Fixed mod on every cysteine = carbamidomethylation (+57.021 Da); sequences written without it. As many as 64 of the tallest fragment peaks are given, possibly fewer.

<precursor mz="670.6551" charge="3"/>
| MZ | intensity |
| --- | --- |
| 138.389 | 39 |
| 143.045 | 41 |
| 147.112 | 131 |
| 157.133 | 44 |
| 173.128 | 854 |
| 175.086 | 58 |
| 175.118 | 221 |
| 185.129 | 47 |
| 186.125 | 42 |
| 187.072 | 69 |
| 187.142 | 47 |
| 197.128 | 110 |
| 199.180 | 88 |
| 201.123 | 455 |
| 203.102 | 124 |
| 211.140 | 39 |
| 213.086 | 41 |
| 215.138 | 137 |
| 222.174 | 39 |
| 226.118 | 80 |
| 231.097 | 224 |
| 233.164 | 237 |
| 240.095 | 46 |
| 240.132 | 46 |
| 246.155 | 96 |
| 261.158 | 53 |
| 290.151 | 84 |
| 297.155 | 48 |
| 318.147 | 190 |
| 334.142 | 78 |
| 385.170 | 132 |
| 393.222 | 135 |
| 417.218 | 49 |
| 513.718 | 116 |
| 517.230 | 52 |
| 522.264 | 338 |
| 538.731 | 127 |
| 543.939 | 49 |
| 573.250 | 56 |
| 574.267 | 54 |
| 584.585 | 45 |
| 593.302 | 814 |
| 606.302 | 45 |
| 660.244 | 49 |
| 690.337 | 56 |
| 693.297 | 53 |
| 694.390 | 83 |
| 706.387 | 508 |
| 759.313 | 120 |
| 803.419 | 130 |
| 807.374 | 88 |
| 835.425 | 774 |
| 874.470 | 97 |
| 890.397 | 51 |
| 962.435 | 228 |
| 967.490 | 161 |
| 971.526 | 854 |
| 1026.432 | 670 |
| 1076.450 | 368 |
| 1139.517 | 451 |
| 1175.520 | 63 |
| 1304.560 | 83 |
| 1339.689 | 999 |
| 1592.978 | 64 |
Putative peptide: M(ox)GIVKDDDEGVEIAEFAR
Confidence: 99%
Modified residues: oxidation on M1
Error: +1.1 ppm
Share of listed intensity explained: 34%
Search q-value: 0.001
Neutral mass: 2008.943 Da
Labelled peaks:
ion	m/z
y1	175.118
y2	246.155
a3	290.151
y5^2	297.155
b3	318.147
y3	393.222
b4	417.218
y4	522.264
b10^2	538.731
y5	593.302
y6	706.387
y7	835.425
b8	890.397
b10	1076.450
b11	1175.520
b12	1304.560

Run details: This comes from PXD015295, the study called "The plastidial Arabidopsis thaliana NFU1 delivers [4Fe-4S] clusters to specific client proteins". Sampled organism(s): Arabidopsis thaliana. Conditions of this sample: material: seedlings; time: 14 days; extract: anti-GFP co-immunoprecipitate. enzyme=trypsin. Mass spectrometer: Q Exactive. Fragment peaks have been charge-reduced to 1+ wherever their charge could be determined.